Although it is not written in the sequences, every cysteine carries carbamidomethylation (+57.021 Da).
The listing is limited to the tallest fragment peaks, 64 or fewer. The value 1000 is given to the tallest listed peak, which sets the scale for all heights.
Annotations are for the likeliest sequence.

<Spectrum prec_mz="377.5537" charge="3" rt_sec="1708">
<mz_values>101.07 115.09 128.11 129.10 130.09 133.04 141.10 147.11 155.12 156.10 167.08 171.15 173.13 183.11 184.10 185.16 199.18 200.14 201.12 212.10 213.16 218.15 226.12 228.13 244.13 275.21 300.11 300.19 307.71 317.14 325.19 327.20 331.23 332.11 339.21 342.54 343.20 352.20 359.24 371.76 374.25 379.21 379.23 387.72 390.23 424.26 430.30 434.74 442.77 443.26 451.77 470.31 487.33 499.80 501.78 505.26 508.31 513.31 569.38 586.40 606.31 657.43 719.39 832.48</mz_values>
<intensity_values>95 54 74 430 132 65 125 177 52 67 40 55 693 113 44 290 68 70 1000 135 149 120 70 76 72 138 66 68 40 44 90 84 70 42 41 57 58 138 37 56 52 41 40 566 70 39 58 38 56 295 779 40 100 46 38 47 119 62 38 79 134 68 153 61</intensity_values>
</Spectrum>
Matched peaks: 201.12 = a2 | 451.77 = y7^2 | 129.10 = y1-H2O | 443.26 = y7-NH3^2 | 147.11 = y1 | 130.09 = y1-NH3 | 218.15 = y2 | 508.31 = y8^2 | 487.33 = y4 | 586.40 = y5 | 200.14 = y2-H2O | 133.04 = imm. C(cam) | 371.76 = y6^2 | 374.25 = y3 | 499.80 = y8-NH3^2 | 339.21 = y8^3 | 470.31 = y4-NH3 | 569.38 = y5-NH3
Proposed sequence: DLCRVLRAK (99%)
Theoretical neutral mass: 1129.6390 Da | Intensity explained: 44% | Backbone bonds with an ion: 8 of 8 | Organism: Mus musculus | Neutral mass: 1129.639 Da | Residues whose order the peaks leave open: none

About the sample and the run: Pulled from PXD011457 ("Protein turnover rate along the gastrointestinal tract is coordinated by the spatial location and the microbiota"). The sample material stems from Mus musculus. Sample details: fraction: SAX fraction pH 11. Enzyme used for proteolysis: trypsin. Fragmentation mode: HCD.